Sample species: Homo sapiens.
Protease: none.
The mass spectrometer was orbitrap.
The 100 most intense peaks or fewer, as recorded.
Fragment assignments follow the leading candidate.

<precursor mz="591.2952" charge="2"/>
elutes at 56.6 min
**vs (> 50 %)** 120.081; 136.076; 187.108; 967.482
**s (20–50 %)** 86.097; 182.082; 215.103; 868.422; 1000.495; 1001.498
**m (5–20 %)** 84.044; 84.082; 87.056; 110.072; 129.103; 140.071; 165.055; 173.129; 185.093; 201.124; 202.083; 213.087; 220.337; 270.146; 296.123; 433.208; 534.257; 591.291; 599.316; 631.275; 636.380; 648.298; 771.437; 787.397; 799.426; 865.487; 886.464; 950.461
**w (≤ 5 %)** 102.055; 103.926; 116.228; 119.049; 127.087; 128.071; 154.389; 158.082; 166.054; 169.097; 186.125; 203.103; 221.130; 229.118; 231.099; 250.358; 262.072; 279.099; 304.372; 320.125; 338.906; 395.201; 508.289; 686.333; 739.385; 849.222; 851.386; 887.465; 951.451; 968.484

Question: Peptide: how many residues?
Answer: Residues: 10.

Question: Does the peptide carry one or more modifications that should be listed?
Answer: No modifications to list.

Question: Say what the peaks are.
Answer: 84.044 [Imm-E-H2O] | 86.097 [Imm-L/I] | 87.056 [Imm-N] | 102.055 [Imm-E] | 136.076 [Imm-Y] | 173.129 [SL-CO internal] | 182.082 [y1] | 187.108 [a2] | 201.124 [SL internal] | 202.083 [SN internal] | 215.103 [b2] | 229.118 [VE internal] | 279.099 [y2-NH3] | 296.123 [y2] | 591.291 [prec 2+] | 599.316 [b5] | 686.333 [b6] | 739.385 [y6] | 771.437 [a7] | 799.426 [b7] | 851.386 [y7-NH3] | 868.422 [y7] | 886.464 [b8] | 887.465 [b8 13C] | 950.461 [y8-NH3] | 967.482 [y8] | 968.484 [y8 13C] | 1000.495 [b9] | 1001.498 [b9 13C]

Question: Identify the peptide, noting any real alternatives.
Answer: DVVERSLSNY, probability 0.99

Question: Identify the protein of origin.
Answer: Ectonucleoside triphosphate diphosphohydrolase 1 (ENTPD1, P49961), residues 150 to 159.